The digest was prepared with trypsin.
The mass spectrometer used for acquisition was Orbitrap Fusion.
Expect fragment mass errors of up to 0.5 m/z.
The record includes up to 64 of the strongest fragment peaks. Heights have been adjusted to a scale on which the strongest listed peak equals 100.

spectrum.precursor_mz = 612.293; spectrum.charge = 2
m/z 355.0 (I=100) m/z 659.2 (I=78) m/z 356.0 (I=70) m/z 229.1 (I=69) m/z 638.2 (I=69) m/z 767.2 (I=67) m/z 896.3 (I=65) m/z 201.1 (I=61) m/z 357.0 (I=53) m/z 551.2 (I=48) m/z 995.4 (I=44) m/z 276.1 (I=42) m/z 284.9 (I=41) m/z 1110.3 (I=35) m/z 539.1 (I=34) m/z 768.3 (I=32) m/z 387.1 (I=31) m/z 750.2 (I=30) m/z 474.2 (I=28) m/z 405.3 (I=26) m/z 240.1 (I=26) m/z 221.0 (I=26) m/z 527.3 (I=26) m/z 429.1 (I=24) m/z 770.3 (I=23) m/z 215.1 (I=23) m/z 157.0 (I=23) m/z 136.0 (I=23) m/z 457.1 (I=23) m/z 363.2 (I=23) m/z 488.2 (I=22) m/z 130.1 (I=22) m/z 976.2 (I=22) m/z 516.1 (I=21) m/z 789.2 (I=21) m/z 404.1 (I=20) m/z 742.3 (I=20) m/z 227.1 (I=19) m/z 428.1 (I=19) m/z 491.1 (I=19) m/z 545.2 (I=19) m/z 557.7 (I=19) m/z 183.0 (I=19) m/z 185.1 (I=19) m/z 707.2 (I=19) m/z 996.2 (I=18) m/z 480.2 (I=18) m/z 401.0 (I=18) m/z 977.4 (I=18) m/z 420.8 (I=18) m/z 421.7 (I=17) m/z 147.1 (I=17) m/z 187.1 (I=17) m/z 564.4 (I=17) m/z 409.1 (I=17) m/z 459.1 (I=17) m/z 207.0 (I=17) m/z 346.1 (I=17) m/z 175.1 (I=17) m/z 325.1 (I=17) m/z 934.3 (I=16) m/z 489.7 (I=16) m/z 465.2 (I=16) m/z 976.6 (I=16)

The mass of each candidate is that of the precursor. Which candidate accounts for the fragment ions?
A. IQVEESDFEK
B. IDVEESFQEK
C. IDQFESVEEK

B
Matched fragment ions of the b and y series: 3 for A, 11 for B and 7 for C.

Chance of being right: 0.99
Fragment ions:
ion	m/z
b2	229.1
y5	638.2
y6	767.2
y7	896.3
a2	201.1
y4	551.2
y8	995.4
y2	276.1
y9	1110.3
y6 M+1	768.3
y3-NH3	387.1
y6-NH3	750.2
a4	429.1
b4	457.1
y1-NH3	130.1
y3	404.1
y8 M+1	996.2
y1	147.1